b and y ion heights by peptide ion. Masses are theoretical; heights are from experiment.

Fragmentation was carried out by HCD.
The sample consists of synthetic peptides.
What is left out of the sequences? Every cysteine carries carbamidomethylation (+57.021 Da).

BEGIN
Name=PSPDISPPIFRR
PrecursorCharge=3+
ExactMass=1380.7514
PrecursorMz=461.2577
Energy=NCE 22
[185.092, 18] (b2)
[393.243, 2] (y6^2+)
[397.172, 2] (b4)
[436.759, 3] (y7^2+)
[493.301, 14] (y8^2+)
[550.814, 6] (y9^2+)
[599.341, 100] (y10^2+)
[642.857, 23] (y11^2+)
END

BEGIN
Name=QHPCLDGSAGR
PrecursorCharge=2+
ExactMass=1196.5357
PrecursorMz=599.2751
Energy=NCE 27
[232.140, 1] (y2)
[266.125, 22] (b2)
[447.231, 11] (y5)
[466.716, 32] (y9^2+)
[535.246, 5] (y10^2+)
[562.258, 7] (y6)
[675.342, 4] (y7)
[835.373, 3] (y8)
[932.425, 100] (y9)
END

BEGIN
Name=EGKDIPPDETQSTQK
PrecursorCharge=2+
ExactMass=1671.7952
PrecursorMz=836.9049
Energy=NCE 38
[147.113, 2] (y1)
[315.166, 8] (b3)
[376.219, 3] (y3)
[430.193, 50] (b4)
[463.251, 8] (y4)
[543.277, 24] (b5)
[565.770, 12] (y10^2+)
[591.310, 3] (y5)
[692.357, 11] (y6)
[821.400, 9] (y7)
[936.427, 6] (y8)
[1033.480, 24] (y9)
[1130.532, 100] (y10)
[1243.616, 3] (y11)
END

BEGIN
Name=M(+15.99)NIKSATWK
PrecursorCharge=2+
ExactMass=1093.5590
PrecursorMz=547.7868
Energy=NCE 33
[147.113, 100] (y1)
[262.086, 69] (b2)
[333.192, 38] (y2)
[360.706, 4] (y6^2+)
[375.170, 45] (b3)
[417.248, 7] (y7^2+)
[434.240, 21] (y3)
[474.269, 13] (y8^2+)
[503.265, 4] (b4)
[505.277, 13] (y4)
[590.297, 6] (b5)
[592.309, 70] (y5)
[661.334, 7] (b6)
[720.404, 80] (y6)
[762.381, 17] (b7)
[833.488, 36] (y7)
[947.531, 13] (y8)
END

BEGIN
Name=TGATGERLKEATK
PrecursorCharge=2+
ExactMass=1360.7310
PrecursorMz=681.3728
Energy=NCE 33
[147.113, 64] (y1)
[159.076, 64] (b2)
[230.114, 46] (b3)
[248.160, 100] (y2)
[319.198, 86] (y3)
[331.161, 15] (b4)
[448.240, 43] (y4)
[516.296, 6] (y9^2+)
[522.278, 30] (b10^2+)
[557.796, 48] (b11^2+)
[566.820, 34] (y10^2+)
[576.335, 13] (y5)
[602.338, 37] (y11^2+)
[608.320, 64] (b12^2+)
[630.849, 45] (y12^2+)
[689.419, 7] (y6)
[786.410, 23] (b8)
[845.520, 17] (y7)
[914.505, 67] (b9)
[1031.584, 34] (y9)
[1043.548, 93] (b10)
[1114.585, 79] (b11)
[1132.632, 31] (y10)
[1215.633, 38] (b12)
END

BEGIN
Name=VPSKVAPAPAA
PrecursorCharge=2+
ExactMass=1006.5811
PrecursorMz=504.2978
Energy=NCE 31
[161.092, 2] (y2)
[197.128, 8] (b2)
[258.145, 100] (y3)
[329.182, 2] (y4)
[340.211, 5] (b7^2+)
[375.729, 13] (b8^2+)
[412.255, 6] (b4)
[424.255, 31] (b9^2+)
[426.235, 13] (y5)
[454.764, 35] (y10^2+)
[459.774, 5] (b10^2+)
[497.272, 4] (y6)
[511.324, 9] (b5)
[582.361, 16] (b6)
[679.414, 9] (b7)
[724.435, 2] (y8)
[750.451, 79] (b8)
[811.467, 16] (y9)
[908.520, 13] (y10)
END

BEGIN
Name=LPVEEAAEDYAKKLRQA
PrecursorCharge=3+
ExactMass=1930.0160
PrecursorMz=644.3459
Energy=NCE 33
[211.144, 36] (b2)
[218.114, 2] (y2)
[308.200, 2] (y5^2+)
[310.213, 8] (b3)
[372.248, 8] (y6^2+)
[374.215, 11] (y3)
[407.767, 5] (y7^2+)
[439.255, 5] (b4)
[487.299, 22] (y4)
[489.298, 27] (y8^2+)
[546.812, 10] (y9^2+)
[568.298, 3] (b5)
[611.333, 10] (y10^2+)
[615.394, 30] (y5)
[639.335, 3] (b6)
[646.852, 21] (y11^2+)
[682.370, 35] (y12^2+)
[710.372, 1] (b7)
[743.489, 16] (y6)
[746.891, 39] (y13^2+)
[811.413, 100] (y14^2+)
[814.526, 12] (y7)
[860.947, 59] (y15^2+)
[909.473, 20] (y16^2+)
[954.441, 3] (b9)
[977.589, 8] (y8)
[1092.616, 7] (y9)
[1221.659, 5] (y10)
[1292.696, 4] (y11)
[1363.733, 3] (y12)
[1492.775, 1] (y13)
END

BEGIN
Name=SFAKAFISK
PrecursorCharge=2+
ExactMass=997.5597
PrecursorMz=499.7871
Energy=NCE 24
[147.113, 26] (y1)
[234.145, 47] (y2)
[235.108, 58] (b2)
[306.145, 18] (b3)
[347.229, 9] (y3)
[382.737, 56] (y7^2+)
[426.734, 1] (b8^2+)
[434.240, 5] (b4)
[456.271, 29] (y8^2+)
[494.297, 15] (y4)
[505.277, 11] (b5)
[565.334, 48] (y5)
[652.345, 13] (b6)
[693.429, 35] (y6)
[764.466, 100] (y7)
[852.461, 14] (b8)
END

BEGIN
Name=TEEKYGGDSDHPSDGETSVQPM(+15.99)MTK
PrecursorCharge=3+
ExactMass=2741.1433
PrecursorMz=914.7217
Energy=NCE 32
[147.113, 12] (y1)
[231.098, 76] (b2)
[248.160, 24] (y2)
[360.140, 27] (b3)
[379.201, 21] (y3)
[488.235, 12] (b4)
[610.247, 15] (b11^2+)
[623.289, 100] (y5)
[651.298, 27] (b5)
[751.348, 12] (y6)
[759.803, 15] (b14^2+)
[762.339, 21] (y14^2+)
[830.869, 15] (y15^2+)
[850.416, 6] (y7)
[880.368, 9] (b8)
[903.358, 12] (b17^2+)
[931.898, 12] (y17^2+)
[937.448, 12] (y8)
[946.874, 9] (b18^2+)
[989.412, 9] (y18^2+)
[996.409, 6] (b19^2+)
[1017.923, 9] (y19^2+)
[1038.496, 21] (y9)
[1046.433, 45] (y20^2+)
[1060.438, 21] (b20^2+)
[1082.427, 24] (b10)
[1127.965, 39] (y21^2+)
[1167.538, 9] (y10)
[1219.486, 48] (b11)
[1224.560, 15] (y11)
[1256.534, 9] (y23^2+)
[1339.587, 6] (y12)
[1523.672, 21] (y14)
END

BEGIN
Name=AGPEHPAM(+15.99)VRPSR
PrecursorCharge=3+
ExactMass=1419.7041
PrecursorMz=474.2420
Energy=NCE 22
[129.066, 4] (b2)
[226.119, 4] (b3)
[355.161, 9] (b4)
[416.727, 2] (y7^2+)
[465.253, 100] (y8^2+)
[492.220, 27] (b5)
[533.782, 64] (y9^2+)
[598.304, 12] (y10^2+)
[646.830, 12] (y11^2+)
END

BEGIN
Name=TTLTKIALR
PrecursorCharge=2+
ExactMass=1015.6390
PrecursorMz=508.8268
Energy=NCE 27
[175.119, 8] (y1)
[203.103, 39] (b2)
[288.203, 6] (y2)
[300.713, 5] (y5^2+)
[316.187, 8] (b3)
[351.237, 13] (y6^2+)
[359.240, 21] (y3)
[407.779, 85] (y7^2+)
[417.234, 18] (b4)
[458.303, 41] (y8^2+)
[472.324, 54] (y4)
[545.329, 4] (b5)
[600.419, 48] (y5)
[658.413, 9] (b6)
[701.467, 100] (y6)
[729.451, 4] (b7)
[814.551, 68] (y7)
[842.535, 5] (b8)
[915.599, 3] (y8)
END

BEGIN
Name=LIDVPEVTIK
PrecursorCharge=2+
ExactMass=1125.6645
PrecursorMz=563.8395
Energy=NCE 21
[227.175, 38] (b2)
[342.202, 24] (b3)
[361.245, 1] (y3)
[441.271, 17] (b4)
[507.298, 3] (y9^2+)
[686.408, 61] (y6)
[785.477, 9] (y7)
[900.504, 100] (y8)
[1013.588, 4] (y9)
END

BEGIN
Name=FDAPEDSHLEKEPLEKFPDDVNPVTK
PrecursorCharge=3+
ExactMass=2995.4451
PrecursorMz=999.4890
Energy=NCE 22
[933.449, 50] (b16^2+)
[984.500, 100] (y9)
[1006.984, 100] (b17^2+)
END

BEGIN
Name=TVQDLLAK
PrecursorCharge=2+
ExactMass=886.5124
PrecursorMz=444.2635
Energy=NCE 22
[147.113, 2] (y1)
[201.123, 41] (b2)
[218.150, 4] (y2)
[329.182, 2] (b3)
[331.234, 2] (y3)
[344.205, 6] (y6^2+)
[393.740, 7] (y7^2+)
[444.318, 2] (y4)
[559.345, 10] (y5)
[670.377, 11] (b6)
[687.404, 100] (y6)
[786.472, 3] (y7)
END